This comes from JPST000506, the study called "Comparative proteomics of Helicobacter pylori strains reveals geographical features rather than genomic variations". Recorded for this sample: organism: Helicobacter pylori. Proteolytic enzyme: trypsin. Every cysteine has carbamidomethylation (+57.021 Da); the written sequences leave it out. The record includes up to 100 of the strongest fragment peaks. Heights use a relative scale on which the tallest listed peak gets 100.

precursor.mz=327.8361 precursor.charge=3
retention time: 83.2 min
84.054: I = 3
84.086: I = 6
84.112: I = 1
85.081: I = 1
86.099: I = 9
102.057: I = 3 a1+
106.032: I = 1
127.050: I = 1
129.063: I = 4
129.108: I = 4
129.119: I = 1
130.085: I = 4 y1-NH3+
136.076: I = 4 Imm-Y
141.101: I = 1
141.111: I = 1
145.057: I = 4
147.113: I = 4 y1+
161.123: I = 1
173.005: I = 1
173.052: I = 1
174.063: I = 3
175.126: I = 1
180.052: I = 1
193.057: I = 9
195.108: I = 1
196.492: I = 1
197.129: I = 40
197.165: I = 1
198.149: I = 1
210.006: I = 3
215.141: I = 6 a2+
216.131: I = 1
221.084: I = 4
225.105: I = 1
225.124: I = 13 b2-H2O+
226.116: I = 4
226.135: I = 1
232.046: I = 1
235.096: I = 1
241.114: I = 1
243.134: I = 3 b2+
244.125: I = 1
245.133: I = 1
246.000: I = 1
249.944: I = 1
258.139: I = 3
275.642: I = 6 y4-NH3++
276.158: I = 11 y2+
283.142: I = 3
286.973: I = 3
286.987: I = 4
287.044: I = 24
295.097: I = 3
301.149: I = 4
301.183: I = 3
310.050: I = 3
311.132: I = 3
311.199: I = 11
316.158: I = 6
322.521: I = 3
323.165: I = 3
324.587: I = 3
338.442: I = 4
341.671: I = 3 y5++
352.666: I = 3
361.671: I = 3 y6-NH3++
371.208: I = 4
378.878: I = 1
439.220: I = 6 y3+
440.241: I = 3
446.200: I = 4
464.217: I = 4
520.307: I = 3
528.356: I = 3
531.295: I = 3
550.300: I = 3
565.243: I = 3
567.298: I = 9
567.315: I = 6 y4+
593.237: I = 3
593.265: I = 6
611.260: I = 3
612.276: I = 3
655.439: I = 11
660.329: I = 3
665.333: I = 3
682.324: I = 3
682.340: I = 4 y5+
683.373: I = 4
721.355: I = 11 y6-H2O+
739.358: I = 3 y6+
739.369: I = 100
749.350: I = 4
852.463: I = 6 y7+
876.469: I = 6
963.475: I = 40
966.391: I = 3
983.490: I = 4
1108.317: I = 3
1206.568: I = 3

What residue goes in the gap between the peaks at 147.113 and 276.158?
A gap of 129.045 fits glutamate (E), residue mass 129.043.

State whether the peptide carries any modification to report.
No modifications to list.

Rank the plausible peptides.
EIGDKYEK
Confidence: 99%

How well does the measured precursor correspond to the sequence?
The deviation from the calculated m/z of 327.8344 is +5.1 ppm.